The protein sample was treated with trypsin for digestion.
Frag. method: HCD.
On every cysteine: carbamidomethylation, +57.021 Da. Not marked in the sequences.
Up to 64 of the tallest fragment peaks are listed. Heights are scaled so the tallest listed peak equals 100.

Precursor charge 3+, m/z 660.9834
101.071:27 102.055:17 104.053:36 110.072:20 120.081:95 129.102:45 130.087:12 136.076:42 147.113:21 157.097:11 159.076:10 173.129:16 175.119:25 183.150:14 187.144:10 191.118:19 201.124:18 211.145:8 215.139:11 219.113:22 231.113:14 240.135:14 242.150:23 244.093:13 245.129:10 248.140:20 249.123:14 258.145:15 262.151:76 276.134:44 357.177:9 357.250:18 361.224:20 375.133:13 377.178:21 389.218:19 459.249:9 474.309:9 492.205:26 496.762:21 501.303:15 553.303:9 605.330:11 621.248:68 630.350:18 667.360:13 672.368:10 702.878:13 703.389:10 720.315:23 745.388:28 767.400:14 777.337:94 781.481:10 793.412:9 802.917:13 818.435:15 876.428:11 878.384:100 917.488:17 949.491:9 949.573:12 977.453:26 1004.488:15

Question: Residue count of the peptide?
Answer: Residue count: 18.

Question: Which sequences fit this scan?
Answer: FAGLLQDMQVTGVEDDSR
Confidence: 0.99

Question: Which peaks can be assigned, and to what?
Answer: {"175.119": "y_1", "262.151": "y_2", "377.178": "y_3", "492.205": "y_4", "621.248": "y_5", "720.315": "y_6", "777.337": "y_7", "878.384": "y_8", "977.453": "y_9", "219.113": "b_2", "276.134": "b_3", "389.218": "b_4", "745.388": "b_7", "876.428": "b_8", "1004.488": "b_9", "191.118": "a_2", "248.140": "a_3", "361.224": "a_4", "129.102": "internal GV-CO", "157.097": "internal GV", "159.076": "internal TG", "173.129": "internal VT-CO", "201.124": "internal VT", "240.135": "internal VTG-H2O", "242.150": "internal LQ", "244.093": "internal QD", "258.145": "internal VTG", "357.177": "internal LQD", "375.133": "internal QDM", "101.071": "immonium Q", "102.055": "immonium E", "104.053": "immonium M", "120.081": "immonium F"}

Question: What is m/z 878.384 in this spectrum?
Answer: The signal at m/z 878.384 corresponds to y_8, namely the last 8 residues (TGVEDDSR), charge 1+.

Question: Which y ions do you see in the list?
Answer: y1, y2, y3, y4, y5, y6, y7, y8 and y9.

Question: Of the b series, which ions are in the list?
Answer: b2, b3, b4, b7, b8 and b9.